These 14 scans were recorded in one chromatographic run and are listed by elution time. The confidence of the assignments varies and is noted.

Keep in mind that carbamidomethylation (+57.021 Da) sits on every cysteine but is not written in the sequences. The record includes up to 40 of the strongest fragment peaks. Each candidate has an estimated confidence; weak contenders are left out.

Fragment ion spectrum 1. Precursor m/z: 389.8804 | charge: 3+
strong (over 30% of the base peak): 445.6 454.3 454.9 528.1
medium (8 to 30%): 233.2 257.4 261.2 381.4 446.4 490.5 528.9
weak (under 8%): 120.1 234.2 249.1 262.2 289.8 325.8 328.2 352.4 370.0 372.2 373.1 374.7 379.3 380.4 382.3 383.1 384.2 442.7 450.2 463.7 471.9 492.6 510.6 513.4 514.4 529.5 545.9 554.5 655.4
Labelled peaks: 120.1 imm F | 233.2 a2 | 257.4 y4++ | 261.2 b2 | 325.8 y5++ | 352.4 y8+++ | 372.2 b3-NH3 | 381.4 y6-H2O++ | 384.2 precursor-H2O+++ | 454.3 y7++ | 513.4 y4 | 514.4 y4 iso1 | 528.1 y8++ | 655.4 b5
Proposed sequence: IFQEHPLQR (prob. 0.98)

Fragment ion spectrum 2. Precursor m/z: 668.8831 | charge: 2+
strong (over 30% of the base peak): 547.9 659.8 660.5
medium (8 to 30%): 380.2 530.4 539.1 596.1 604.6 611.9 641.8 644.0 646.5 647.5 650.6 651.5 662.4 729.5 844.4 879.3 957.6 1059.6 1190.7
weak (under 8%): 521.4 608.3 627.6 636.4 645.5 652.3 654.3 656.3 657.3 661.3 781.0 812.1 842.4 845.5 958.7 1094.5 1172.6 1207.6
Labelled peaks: 380.2 b3 | 547.9 y9++ | 604.6 y10++ | 608.3 b5 | 659.8 precursor-H2O++ | 729.5 y6 | 844.4 y7 | 845.5 y7 iso1 | 957.6 y8 | 958.7 y8 iso1 | 1059.6 b9-H2O | 1094.5 y9 | 1172.6 b10-H2O | 1190.7 b10 | 1207.6 y10
Proposed sequence: ELHLDNNKLIK (prob. 0.99)

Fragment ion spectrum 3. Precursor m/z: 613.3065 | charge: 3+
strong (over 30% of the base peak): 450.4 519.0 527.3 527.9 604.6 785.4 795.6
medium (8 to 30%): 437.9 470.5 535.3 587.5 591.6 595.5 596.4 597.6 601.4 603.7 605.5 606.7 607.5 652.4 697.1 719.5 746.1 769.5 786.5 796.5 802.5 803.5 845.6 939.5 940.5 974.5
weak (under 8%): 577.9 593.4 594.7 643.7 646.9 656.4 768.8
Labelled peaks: 450.4 y9++ | 470.5 b8++ | 519.0 b9++ | 527.3 y11++ | 535.3 y5 | 607.5 precursor-H2O+++ | 646.9 y13-H2O++ | 652.4 b12++ | 656.4 b5 | 785.4 b6 | 786.5 b6 iso1 | 802.5 y8 | 803.5 y8 iso1 | 939.5 b8 | 940.5 b8 iso1
Proposed sequence: LREEQEPGPPGLADSSR (prob. 0.90)

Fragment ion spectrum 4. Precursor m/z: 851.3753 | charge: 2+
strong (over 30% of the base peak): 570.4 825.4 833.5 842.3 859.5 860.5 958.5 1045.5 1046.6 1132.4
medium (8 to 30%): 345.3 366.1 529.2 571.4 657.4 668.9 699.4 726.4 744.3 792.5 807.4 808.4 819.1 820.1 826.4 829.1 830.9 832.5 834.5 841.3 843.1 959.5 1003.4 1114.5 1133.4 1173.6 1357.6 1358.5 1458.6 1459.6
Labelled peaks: 345.3 y3 | 366.1 b3 | 529.2 b4 | 570.4 y6 | 571.4 y6 iso1 | 657.4 b5 | 668.9 y12++ | 699.4 y7 | 726.4 y13++ or b6-H2O | 744.3 b6 | 825.4 b7-H2O | 842.3 precursor-H2O++ | 859.5 y8 | 860.5 y8 iso1 | 958.5 y9 | 959.5 y9 iso1 | 1003.4 b8 | 1045.5 y10 | 1046.6 y10 iso1 | 1114.5 b9-H2O | 1132.4 b9 | 1133.4 b9 iso1 | 1173.6 y11 | 1357.6 b12 | 1358.5 b12 iso1 | 1458.6 b13 | 1459.6 b13 iso1
Proposed sequence: SYDYQSVCEPGATPK (prob. 0.99)

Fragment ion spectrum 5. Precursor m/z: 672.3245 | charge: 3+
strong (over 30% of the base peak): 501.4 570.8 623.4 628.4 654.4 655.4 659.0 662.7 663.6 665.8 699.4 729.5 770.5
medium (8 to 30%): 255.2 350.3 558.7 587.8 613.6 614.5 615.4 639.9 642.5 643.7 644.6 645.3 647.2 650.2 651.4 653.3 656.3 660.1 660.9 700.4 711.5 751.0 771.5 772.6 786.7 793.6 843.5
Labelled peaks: 350.3 y7++ | 587.8 b10++ | 613.6 y12++ | 623.4 b11++ | 645.3 b6-NH3 | 659.0 b12++ | 699.4 y7 | 700.4 y7 iso1 | 751.0 y14++ | 770.5 y8 | 771.5 y8 iso1 | 786.7 y15++
Proposed sequence: DQAEAFQQQQAAPVEGAAR (prob. 0.90)

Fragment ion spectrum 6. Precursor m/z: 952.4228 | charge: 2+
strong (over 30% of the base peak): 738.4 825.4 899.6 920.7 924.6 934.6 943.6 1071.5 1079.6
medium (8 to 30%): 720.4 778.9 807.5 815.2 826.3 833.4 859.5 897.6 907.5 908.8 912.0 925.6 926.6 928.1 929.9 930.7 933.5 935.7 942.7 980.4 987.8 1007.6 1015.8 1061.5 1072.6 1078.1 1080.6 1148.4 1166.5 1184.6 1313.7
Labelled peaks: 720.4 y6-H2O or b7 | 738.4 y6 | 825.4 y7 | 826.3 y7 iso1 | 833.4 b8 | 859.5 y15++ | 907.5 y8-NH3 | 924.6 y8 | 925.6 y8 iso1 | 943.6 precursor-H2O++ | 980.4 b9 | 1061.5 b10-H2O | 1071.5 y9 | 1072.6 y9 iso1 | 1079.6 b10 | 1080.6 b10 iso1 | 1166.5 b11 | 1184.6 y10 | 1313.7 y11
Proposed sequence: GEAGEM(+15.99)ELFVSTQNTM(+15.99)K (prob. 0.90)

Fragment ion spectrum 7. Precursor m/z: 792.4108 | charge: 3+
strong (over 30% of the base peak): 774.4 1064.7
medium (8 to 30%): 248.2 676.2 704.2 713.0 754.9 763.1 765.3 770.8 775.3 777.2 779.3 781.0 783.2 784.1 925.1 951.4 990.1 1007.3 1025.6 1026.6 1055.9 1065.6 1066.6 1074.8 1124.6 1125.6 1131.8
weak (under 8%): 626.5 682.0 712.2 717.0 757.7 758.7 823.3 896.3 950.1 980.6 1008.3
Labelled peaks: 248.2 y2 | 626.5 y11++ | 676.2 y12++ | 713.0 b13++ | 717.0 y19+++ | 754.9 y20+++ | 777.2 b14++ | 781.0 y14-H2O++ | 823.3 y7 | 896.3 b8 | 925.1 y16++ | 951.4 y8 | 980.6 y17-H2O++ | 1007.3 b18++ | 1025.6 b9 | 1064.7 b19++ | 1074.8 y19++ | 1124.6 b10 | 1125.6 b10 iso1 | 1131.8 y20++
Proposed sequence: INGLENRVEVGKDQEFAIDTK (prob. 0.99)

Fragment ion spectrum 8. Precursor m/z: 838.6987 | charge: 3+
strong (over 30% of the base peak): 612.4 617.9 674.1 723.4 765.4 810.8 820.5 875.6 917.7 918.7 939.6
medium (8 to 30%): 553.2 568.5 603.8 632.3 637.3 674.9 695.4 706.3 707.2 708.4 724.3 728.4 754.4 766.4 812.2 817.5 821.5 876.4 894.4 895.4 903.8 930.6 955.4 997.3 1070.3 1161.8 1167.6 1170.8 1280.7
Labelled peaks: 568.5 b10++ | 617.9 b11++ | 637.3 y5 | 674.1 b12++ | 708.4 y6 | 754.4 b13++ | 765.4 y7 | 766.4 y7 iso1 | 810.8 b14++ | 875.6 b15++ | 894.4 y8 | 895.4 y8 iso1 | 903.8 b16++ | 930.6 b17-H2O++ | 939.6 b17++ | 997.3 b18++ | 1167.6 y10 | 1170.8 b21++ | 1280.7 y11
Proposed sequence: HNCDHAEDVGVICLEGADM(+15.99)SLR (prob. 0.99)

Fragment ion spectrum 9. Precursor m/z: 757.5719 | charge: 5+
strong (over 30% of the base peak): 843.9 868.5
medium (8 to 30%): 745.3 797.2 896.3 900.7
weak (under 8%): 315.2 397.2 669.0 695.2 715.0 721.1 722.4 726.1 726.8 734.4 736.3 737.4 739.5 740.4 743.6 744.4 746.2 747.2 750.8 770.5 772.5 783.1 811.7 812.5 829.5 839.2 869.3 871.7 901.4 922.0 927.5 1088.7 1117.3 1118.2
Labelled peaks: 315.2 b3 | 397.2 b4-NH3 | 745.3 y20+++ | 797.2 b8-NH3 | 927.5 b9 | 1088.7 y19++ | 1117.3 y20++
Proposed sequence: ANEVGEVDLEHASSLGGDYVGVHPM(+15.99)GLFWSLKPEK (prob. 0.60); alternatively something else (prob. 0.40)

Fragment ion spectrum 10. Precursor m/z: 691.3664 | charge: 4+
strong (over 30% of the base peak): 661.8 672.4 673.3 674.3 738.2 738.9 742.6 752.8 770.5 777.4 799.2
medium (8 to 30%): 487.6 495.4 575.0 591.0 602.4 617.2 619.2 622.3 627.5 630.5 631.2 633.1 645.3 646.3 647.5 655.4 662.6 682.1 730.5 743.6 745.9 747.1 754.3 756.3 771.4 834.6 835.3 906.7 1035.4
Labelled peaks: 647.5 y17+++ | 730.5 b13-H2O++ | 742.6 y13++ | 799.2 y14++ | 834.6 y22+++ | 1035.4 b9-H2O
Proposed sequence: TCDFDALETLLPTASERPKPLLFK (prob. 0.90)

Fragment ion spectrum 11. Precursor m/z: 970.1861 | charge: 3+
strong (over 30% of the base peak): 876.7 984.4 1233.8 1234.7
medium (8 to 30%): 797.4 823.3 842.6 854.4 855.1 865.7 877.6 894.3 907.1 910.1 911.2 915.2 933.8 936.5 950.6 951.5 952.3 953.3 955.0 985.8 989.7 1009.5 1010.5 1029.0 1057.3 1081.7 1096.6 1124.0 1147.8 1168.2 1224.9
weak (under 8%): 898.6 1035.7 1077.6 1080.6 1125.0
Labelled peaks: 797.4 y7 | 854.4 b9 | 907.1 b18++ | 915.2 y17++ | 950.6 b19++ or b10-NH3 | 1009.5 y9 | 1010.5 y9 iso1 | 1077.6 y20++ | 1080.6 b11 | 1096.6 y10 | 1233.8 y23++ or y11
Proposed sequence: GLGSKPSQVLLPLWAAGHSPDFFGSALR (prob. 0.90)

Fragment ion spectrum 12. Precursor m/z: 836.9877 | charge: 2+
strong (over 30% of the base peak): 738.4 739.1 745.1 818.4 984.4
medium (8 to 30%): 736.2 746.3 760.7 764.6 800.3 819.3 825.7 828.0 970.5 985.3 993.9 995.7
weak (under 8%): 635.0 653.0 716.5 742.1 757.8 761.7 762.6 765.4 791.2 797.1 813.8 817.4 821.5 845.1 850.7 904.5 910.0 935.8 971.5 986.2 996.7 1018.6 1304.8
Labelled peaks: 653.0 y12++ | 736.2 y14-H2O++ | 745.1 y14++ | 764.6 y6 | 821.5 y7 | 828.0 precursor-H2O++ | 995.7 y9 | 996.7 y9 iso1 | 1304.8 y12
Proposed sequence: IAPSPIVSSGPFLFIK (prob. 0.90)

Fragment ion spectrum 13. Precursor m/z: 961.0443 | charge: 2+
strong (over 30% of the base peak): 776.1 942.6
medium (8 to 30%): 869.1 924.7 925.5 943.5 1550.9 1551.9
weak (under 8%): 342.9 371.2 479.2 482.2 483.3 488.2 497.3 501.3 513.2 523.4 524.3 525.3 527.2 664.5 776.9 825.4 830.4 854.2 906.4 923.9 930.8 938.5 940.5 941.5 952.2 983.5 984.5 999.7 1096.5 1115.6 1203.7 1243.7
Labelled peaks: 371.2 b4 | 776.1 y14++ | 869.1 y16++ | 938.5 b9 | 952.2 precursor-H2O++ | 983.5 y9 | 1243.7 y11 | 1550.9 y14 | 1551.9 y14 iso1
Proposed sequence: AIGEPPLFLASSIFFAIK (prob. 0.90)

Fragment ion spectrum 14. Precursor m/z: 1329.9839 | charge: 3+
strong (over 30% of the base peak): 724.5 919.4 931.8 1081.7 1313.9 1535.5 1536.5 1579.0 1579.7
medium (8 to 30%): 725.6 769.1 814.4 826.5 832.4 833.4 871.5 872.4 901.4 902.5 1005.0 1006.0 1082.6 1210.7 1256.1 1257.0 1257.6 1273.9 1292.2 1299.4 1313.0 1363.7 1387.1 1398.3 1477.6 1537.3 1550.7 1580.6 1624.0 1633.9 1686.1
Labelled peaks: 724.5 y6 | 725.6 y6 iso1 | 769.1 y13++ | 814.4 b7-H2O | 826.5 y14++ | 832.4 b7 | 833.4 b7 iso1 | 871.5 y7 | 872.4 y7 iso1 | 901.4 b8-H2O | 919.4 b8 | 931.8 y16++ | 1005.0 y17++ | 1081.7 y9 | 1082.6 y9 iso1 | 1210.7 y10 | 1256.1 y21++ | 1313.0 y22++ | 1363.7 b12 | 1387.1 y23++ | 1535.5 y26++ | 1579.0 y27++ | 1624.0 b28-H2O++ | 1633.9 y14-H2O | 1686.1 y29++
Proposed sequence: DQM(+15.99)QVTLSPSLFNPEEFM(+15.99)PLDPTQEPIFPPELLR (prob. 0.90)

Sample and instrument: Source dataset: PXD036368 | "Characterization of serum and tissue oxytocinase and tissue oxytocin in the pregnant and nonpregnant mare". Sample species: Equus caballus. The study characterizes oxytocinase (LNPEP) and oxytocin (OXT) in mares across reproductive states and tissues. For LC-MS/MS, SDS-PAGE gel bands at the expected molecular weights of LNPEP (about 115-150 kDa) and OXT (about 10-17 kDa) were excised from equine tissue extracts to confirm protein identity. Digest: trypsin. Analysis was carried out on Orbitrap Fusion. Fragment masses are of low resolution, good to about 0.5 m/z.